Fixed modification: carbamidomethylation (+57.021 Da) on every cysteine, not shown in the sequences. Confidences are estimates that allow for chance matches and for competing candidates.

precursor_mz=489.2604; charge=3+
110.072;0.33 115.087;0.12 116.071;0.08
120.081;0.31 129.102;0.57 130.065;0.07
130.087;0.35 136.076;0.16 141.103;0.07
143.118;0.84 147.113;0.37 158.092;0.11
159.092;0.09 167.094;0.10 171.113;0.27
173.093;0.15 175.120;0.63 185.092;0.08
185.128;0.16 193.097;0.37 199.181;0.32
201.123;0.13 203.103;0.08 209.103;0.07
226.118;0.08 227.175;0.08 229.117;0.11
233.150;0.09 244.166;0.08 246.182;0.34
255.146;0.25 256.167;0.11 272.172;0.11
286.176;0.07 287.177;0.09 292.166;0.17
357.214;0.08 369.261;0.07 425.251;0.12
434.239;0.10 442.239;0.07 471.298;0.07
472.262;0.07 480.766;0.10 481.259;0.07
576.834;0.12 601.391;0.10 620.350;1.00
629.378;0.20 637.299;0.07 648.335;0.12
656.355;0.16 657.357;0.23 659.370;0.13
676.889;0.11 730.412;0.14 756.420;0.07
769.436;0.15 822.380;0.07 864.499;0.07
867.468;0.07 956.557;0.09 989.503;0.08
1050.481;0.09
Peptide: AVLDAEHAGLQDVK
Reliability: strong
Also possible: -
Modifications: none
Chemical formula: C63H104N18O22
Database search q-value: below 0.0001
Observed mass: 1464.759 Da
Residues whose order the peaks leave open: A1-V2, L3-E6, G9-D12
Ions assigned:
m/z 147.113: y1
m/z 246.182: y2
m/z 659.370: y6
m/z 730.412: y7
m/z 867.468: y8
m/z 434.239: y8++
m/z 648.335: y12++
m/z 171.113: b2
m/z 129.102: y1-H2O
m/z 130.087: y1-NH3
m/z 143.118: a2
m/z 110.072: imm H

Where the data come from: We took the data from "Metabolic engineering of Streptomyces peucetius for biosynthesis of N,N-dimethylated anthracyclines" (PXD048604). Material from Streptomyces peucetius subsp. caesius was analysed. The peptides come from proteins digested with trypsin. The spectra come from Q Exactive HF, and fragmentation was by HCD.